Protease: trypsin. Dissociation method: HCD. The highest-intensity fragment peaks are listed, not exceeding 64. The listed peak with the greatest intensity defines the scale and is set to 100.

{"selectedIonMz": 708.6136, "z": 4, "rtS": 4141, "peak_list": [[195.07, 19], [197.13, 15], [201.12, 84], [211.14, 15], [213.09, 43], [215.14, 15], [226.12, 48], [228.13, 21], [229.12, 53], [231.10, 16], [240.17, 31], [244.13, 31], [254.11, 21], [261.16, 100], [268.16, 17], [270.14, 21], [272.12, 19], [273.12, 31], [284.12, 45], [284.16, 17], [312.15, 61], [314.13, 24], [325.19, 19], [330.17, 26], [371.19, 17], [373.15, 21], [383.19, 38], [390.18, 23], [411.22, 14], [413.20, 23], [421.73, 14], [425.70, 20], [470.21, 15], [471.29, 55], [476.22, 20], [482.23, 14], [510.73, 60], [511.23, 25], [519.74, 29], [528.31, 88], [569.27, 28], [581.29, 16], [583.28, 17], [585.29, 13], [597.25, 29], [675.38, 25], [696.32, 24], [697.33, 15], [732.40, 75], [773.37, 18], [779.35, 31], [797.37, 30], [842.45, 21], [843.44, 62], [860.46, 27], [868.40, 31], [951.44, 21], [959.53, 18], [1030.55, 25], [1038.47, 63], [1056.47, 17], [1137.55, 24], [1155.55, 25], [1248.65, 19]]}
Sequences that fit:
  VPGEPTDTATSVVETVTSTVQGFGPINK	firm
Modified residues: none; Theoretical neutral mass: 2830.4236 Da; Share of listed intensity explained: 68%; Backbone bonds with an ion: 16 of 27; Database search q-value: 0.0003
Peak annotations: [(197.13, "b2"), (201.12, "int(TV)"), (211.14, "int(PI)"), (213.09, "int(ET-H2O)"), (228.13, "int(VQ)"), (229.12, "int(VE)"), (231.10, "int(ET)"), (244.13, "y2-NH3"), (261.16, "y2"), (268.16, "int(GPI)"), (284.12, "int(PGE)"), (312.15, "int(VET-H2O)"), (314.13, "int(PTD)"), (325.19, "int(PIN)"), (330.17, "int(VET)"), (383.19, "b4"), (390.18, "int(QGFG)"), (471.29, "y4"), (482.23, "int(PGEPT)"), (528.31, "y5"), (581.29, "b6"), (597.25, "int(PGEPTD)"), (675.38, "y6"), (696.32, "b7"), (732.40, "y7"), (779.35, "b8-H2O"), (797.37, "b8"), (843.44, "y8-NH3"), (860.46, "y8"), (868.40, "b9"), (951.44, "b10-H2O"), (959.53, "y9"), (1038.47, "b11-H2O"), (1056.47, "b11"), (1137.55, "b12-H2O"), (1155.55, "b12"), (1248.65, "y12")]